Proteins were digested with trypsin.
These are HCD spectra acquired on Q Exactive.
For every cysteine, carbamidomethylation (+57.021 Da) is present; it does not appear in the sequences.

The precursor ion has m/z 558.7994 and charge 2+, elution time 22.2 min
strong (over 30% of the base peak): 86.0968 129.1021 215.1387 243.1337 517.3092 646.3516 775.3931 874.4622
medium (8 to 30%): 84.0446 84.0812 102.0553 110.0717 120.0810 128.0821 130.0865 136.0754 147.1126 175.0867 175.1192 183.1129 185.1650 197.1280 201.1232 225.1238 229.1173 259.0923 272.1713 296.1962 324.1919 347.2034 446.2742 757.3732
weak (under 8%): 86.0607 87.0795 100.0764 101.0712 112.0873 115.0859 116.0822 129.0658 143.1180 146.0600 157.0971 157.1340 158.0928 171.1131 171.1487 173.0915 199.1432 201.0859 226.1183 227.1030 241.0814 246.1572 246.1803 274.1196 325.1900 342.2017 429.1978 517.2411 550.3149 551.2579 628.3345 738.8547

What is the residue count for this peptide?
Number of residues: 10.

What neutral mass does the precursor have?
Taking the proton mass 1.00728 off the m/z and then multiplying by 2 gives 1115.584 Da.

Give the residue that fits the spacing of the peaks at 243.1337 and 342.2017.
The gap is 99.0680, which matches valine (V), residue mass 99.0684.

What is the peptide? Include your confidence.
ELVEEAVTAR - 99%

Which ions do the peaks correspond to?
| m/z | ion |
|---|---|
| 84.0446 | imm. E-18 |
| 86.0968 | imm. L/I |
| 102.0553 | a1 |
| 112.0873 | imm. R-17 |
| 143.1180 | internal-AV-28 |
| 158.0928 | y1-17 |
| 171.1131 | internal-AV |
| 173.0915 | internal-TA |
| 175.1192 | y1 |
| 183.1129 | internal-VT-18 |
| 201.0859 | internal-EA |
| 201.1232 | internal-VT |
| 215.1387 | a2 |
| 225.1238 | b2-18 |
| 229.1173 | internal-VE |
| 241.0814 | internal-EE-18 |
| 243.1337 | b2 |
| 246.1572 | y2 |
| 259.0923 | internal-EE |
| 324.1919 | b3-18 |
| 342.2017 | b3 |
| 347.2034 | y3 |
| 429.1978 | internal-VEEA |
| 446.2742 | y4 |
| 517.3092 | y5 |
| 628.3345 | y6-18 |
| 646.3516 | y6 |
| 775.3931 | y7 |
| 874.4622 | y8 |

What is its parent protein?
Putative cell envelope integrity inner membrane protein TolA (HMP0721_1719, E6MI14, Pseudoramibacter alactolyticus), residues 94 to 103.